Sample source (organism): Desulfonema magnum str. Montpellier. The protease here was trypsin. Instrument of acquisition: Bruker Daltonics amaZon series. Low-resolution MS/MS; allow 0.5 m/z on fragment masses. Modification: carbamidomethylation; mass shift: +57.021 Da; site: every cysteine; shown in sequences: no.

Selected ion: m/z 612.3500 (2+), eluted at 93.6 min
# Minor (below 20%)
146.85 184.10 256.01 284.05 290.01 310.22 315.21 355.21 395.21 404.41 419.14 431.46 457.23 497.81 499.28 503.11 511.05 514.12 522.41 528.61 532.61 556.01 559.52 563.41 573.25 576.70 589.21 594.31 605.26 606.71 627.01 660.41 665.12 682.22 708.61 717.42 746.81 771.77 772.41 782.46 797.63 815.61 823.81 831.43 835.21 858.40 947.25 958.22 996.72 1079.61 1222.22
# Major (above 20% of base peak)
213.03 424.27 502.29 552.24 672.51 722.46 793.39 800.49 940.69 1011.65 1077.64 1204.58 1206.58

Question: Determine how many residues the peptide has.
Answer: 12 residues.

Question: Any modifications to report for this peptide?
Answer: No, none.

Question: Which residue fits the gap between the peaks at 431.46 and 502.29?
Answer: Spacing 70.83 -> alanine (A), residue mass 71.04.

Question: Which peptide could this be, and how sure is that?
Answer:
  LVAFAGIQGGYK - 0.99

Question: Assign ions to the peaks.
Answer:
310.22 → y2
424.27 → y4
552.24 → y5
722.46 → y7
793.39 → y8
940.69 → y9
1011.65 → y10
556.01 → y11++
213.03 → b2
284.05 → b3
431.46 → b4
502.29 → b5
559.52 → b6
672.51 → b7
800.49 → b8
1077.64 → b11
782.46 → b8-H2O
503.11 → b5 iso1

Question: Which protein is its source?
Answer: CO-methylating acetyl-CoA synthase (cdhC, A0A975BGZ4), residues 4 to 15.

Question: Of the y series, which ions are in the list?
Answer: y2, y4, y5, y7, y8, y9, y10 and y11.